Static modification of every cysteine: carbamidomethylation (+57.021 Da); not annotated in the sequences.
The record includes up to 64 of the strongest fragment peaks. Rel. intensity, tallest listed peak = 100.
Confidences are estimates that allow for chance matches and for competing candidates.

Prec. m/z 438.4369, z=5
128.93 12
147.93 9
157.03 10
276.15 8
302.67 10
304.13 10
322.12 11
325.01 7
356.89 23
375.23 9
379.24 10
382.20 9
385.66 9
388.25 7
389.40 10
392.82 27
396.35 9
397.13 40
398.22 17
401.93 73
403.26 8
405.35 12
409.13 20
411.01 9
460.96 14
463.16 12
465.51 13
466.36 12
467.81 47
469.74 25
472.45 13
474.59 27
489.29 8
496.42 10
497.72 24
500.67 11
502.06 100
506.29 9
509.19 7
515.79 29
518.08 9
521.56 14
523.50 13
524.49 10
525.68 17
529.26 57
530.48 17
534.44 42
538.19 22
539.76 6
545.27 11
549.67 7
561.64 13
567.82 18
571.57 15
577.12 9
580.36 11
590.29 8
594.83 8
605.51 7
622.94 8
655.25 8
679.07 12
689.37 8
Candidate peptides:
  ALHGPKPMDSSHIKVTNVKE, probability 99%
PTMs: none; Molecular formula: C95H158N28O29S; Calculated mass: 2187.1470 Da; Mass error: +0.5 ppm; Bond coverage: 12 of 19; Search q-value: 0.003; Protein match: Branched-chain-amino-acid aminotransferase, mitochondrial (eca39, O14370); Taxon: Schizosaccharomyces pombe; Precursor neutral mass: 2187.148 Da; Termini: one end was not made by the enzyme
Peaks accounted for: 147.93 y1, 276.15 y2, 375.23 y3, 489.29 y4, 590.29 y5, 689.37 y6, 534.44 y9^2, 679.07 y12^2, 529.26 y14^3, 322.12 b3, 379.24 b4, 518.08 b10^2, 605.51 b17^3, 157.03 a2

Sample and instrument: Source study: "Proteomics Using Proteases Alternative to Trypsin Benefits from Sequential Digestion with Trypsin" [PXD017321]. The material is from Schizosaccharomyces pombe OY26. The sample: strain: oy26; material: whole cell lysate; extract: in-gel digest with GluC. Digested with Glu-C. Mass spectrometer LTQ Orbitrap Elite, fragmentation CID. Fragment tolerance: 0.5 m/z.